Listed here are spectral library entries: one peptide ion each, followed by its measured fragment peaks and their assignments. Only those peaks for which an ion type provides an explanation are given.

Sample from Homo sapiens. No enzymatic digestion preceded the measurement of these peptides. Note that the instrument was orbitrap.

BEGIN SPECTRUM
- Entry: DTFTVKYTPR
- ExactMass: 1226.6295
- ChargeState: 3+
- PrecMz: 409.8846
| mz | RelativeIntensity | assignment |
| :-: | :-: | :-: |
| 88.040 | 21 | a(1)+ |
| 120.081 | 54 | immonium F |
| 136.076 | 15 | immonium Y |
| 173.129 | 27 | internal TV-CO |
| 175.120 | 28 | y(1)+ |
| 183.113 | 25 | internal TV-H2O |
| 189.087 | 53 | a(2)+ |
| 201.123 | 13 | internal TV |
| 217.083 | 18 | b(2)+ |
| 221.129 | 27 | internal TF-CO |
| 231.113 | 20 | internal TF-H2O |
| 249.123 | 12 | internal TF |
| 272.171 | 25 | y(2)+ |
| 324.180 | 11 | y(5)-NH3++ |
| 373.220 | 23 | y(3)+ |
| 536.284 | 86 | y(4)+ |
| 664.378 | 100 | y(5)+ |
| 763.448 | 30 | y(6)+ |
| 864.496 | 56 | y(7)+ |
| 993.549 | 18 | y(8)-H2O+ |
| 1011.565 | 69 | y(8)+ |
END SPECTRUM
Confidence: confident, 99%

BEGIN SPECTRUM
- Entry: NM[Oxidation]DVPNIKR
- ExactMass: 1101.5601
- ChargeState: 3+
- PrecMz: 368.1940
| mz | RelativeIntensity | assignment |
| :-: | :-: | :-: |
| 86.097 | 10 | immonium L/I |
| 87.056 | 9 | a(1)+ |
| 88.040 | 3 | immonium D |
| 175.120 | 9 | y(1)+ |
| 198.088 | 4 | b(2)-CH4SO+ |
| 212.103 | 3 | internal PN |
| 303.214 | 7 | y(2)+ |
| 416.298 | 6 | y(3)+ |
| 530.340 | 7 | y(4)+ |
| 627.394 | 100 | y(5)+ |
| 709.438 | 26 | y(6)-NH3+ |
| 726.461 | 29 | y(6)+ |
| 924.523 | 6 | y(8)-CH4SO+ |
END SPECTRUM
Confidence: confident, 99%